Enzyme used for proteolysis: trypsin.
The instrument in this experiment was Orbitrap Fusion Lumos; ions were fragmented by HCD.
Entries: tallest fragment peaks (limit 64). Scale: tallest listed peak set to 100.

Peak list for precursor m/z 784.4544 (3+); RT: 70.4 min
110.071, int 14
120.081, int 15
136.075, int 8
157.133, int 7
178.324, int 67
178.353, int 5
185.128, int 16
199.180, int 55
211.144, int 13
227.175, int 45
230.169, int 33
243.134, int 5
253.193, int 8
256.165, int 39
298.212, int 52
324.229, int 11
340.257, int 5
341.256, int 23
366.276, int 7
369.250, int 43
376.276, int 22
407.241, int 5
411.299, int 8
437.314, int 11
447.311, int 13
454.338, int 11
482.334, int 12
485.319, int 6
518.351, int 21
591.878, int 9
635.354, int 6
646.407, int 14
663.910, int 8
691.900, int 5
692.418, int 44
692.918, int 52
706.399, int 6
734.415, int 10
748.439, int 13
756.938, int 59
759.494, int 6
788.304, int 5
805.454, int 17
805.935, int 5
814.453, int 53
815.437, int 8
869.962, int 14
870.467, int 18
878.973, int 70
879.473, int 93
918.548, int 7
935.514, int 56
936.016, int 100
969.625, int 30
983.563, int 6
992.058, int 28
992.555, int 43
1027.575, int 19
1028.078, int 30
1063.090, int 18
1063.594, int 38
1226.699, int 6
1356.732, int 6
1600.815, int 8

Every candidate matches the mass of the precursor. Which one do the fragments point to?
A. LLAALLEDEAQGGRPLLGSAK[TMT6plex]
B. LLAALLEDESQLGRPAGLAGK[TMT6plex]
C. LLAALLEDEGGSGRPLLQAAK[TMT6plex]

LLAALLEDEGGSGRPLLQAAK[TMT6plex] (C). b and y ions that find a matching peak: 14 for A, 13 for B and 21 for C.

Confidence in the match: secure
Labelled peaks: 157.133 (internal LA-CO), 185.128 (internal LA), 199.180 (a_2), 211.144 (internal PL), 227.175 (b_2), 230.169 (intact tag), 243.134 (internal LE), 256.165 (internal LAA), 298.212 (b_3), 324.229 (internal PLL), 341.256 (a_4), 369.250 (b_4), 376.276 (y_1), 447.311 (y_2), 454.338 (a_5), 482.334 (b_5), 485.319 (y_7(2+)), 518.351 (y_3), 591.878 (y_9(2+)), 646.407 (y_4), 663.910 (y_11(2+)), 692.418 (y_12(2+)), 692.918 (y_12(2+) 13C), 756.938 (y_13(2+)), 759.494 (y_5), 805.454 (y_14-H2O(2+)), 805.935 (y_14-NH3(2+)), 814.453 (y_14(2+)), 869.962 (y_15-H2O(2+)), 870.467 (y_15-NH3(2+)), 878.973 (y_15(2+)), 879.473 (y_15(2+) 13C), 935.514 (y_16(2+)), 936.016 (y_16(2+) 13C), 969.625 (y_7), 992.058 (y_17(2+)), 992.555 (y_17(2+) 13C), 1027.575 (y_18(2+)), 1028.078 (y_18(2+) 13C), 1063.090 (y_19(2+)), 1063.594 (y_19(2+) 13C)